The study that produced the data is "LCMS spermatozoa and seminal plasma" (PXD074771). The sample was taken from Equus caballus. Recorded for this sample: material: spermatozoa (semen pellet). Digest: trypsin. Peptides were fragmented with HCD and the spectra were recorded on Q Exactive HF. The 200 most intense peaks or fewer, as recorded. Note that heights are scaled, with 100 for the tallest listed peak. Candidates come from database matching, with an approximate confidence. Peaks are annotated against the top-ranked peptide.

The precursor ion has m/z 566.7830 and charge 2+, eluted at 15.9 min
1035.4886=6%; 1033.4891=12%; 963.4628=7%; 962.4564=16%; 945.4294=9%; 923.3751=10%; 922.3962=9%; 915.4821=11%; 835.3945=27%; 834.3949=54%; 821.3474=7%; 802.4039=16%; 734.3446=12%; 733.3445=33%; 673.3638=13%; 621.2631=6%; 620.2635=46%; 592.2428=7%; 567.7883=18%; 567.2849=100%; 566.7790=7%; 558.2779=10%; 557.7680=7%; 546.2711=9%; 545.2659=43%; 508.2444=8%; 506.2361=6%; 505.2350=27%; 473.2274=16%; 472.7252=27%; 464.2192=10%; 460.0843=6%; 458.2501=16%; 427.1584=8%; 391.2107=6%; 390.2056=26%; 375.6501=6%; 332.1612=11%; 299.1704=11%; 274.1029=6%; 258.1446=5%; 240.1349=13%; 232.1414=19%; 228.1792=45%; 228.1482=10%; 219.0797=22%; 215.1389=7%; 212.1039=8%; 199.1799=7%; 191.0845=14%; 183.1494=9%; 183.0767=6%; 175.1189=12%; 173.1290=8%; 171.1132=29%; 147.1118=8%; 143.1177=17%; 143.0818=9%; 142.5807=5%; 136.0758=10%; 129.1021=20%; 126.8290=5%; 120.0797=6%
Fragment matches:
y1 175.12
y4 390.21
y5 505.24
y6 620.26
y7 733.34
y8 834.39
y9 962.46
y10 1033.49
b2 171.11
b3 299.17
y9-NH3 945.43
y9-H2O++ 472.73
y10-H2O++ 508.24
a2 143.12
p++ 566.78
int TL 215.14
y4 isotope 391.21
y9-H2O++ isotope 473.23
y5 isotope 506.24
y6 isotope 621.26
y7 isotope 734.34
y8 isotope 835.39
y9 isotope 963.46
Leading candidate: VAQTLDDGSAR - 0.99
Error: -0.5 ppm; Intensity explained: 43%; Bond coverage: 8 of 10; From protein: Thymidine phosphorylase (TYMP, A0A9L0T2D6); Protein's organism: Equus caballus; Order not fixed by the main ion series: G8-A10
Further peaks fit a co-eluting peptide: SMLEKPTDGR [z=2] - b2 219.08, y2 232.14, b3 332.16, y5 545.27, y6 673.36, y7 802.40, y8 915.48